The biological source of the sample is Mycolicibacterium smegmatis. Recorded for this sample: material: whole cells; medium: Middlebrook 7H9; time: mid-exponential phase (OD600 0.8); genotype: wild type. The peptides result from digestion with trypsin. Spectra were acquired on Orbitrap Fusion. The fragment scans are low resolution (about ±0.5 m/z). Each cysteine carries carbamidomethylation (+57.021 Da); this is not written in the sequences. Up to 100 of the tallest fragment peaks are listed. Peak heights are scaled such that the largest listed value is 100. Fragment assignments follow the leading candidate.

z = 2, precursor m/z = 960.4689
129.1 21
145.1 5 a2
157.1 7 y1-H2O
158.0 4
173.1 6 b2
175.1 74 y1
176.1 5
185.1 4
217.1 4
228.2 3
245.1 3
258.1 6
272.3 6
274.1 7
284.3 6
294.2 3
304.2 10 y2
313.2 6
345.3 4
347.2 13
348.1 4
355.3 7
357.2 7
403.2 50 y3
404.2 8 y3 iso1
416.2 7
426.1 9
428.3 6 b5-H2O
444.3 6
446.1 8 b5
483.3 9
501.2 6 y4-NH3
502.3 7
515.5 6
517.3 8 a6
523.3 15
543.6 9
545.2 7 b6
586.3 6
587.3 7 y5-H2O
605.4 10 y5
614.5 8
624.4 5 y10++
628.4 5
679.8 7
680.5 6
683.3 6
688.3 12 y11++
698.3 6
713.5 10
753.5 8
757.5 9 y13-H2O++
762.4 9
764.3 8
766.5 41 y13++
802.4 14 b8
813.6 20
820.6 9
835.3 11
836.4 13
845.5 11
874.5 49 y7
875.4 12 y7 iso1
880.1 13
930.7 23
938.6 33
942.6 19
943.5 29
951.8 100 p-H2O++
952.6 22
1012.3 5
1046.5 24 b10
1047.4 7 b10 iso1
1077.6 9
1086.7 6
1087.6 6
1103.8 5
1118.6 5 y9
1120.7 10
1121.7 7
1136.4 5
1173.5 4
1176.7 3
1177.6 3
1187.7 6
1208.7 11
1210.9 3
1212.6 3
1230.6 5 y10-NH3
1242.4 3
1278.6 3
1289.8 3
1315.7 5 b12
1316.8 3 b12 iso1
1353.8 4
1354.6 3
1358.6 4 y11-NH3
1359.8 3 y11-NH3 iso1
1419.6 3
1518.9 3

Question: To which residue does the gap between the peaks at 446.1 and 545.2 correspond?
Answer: The residue matching the gap of 99.1 is valine (V), residue mass 99.1.

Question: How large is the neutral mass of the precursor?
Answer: Subtract 1.00728 from the m/z and multiply the result by 2: 1918.923 Da.

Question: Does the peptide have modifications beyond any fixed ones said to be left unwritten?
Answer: No, none to report.

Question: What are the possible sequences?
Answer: TASEGVKEEDIRSDVER
Conf.: very high

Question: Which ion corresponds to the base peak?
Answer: mz=951.8; ion=p-H2O++; description=the whole peptide after loss of water

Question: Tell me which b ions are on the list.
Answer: b2, b5, b6, b8, b10 and b12.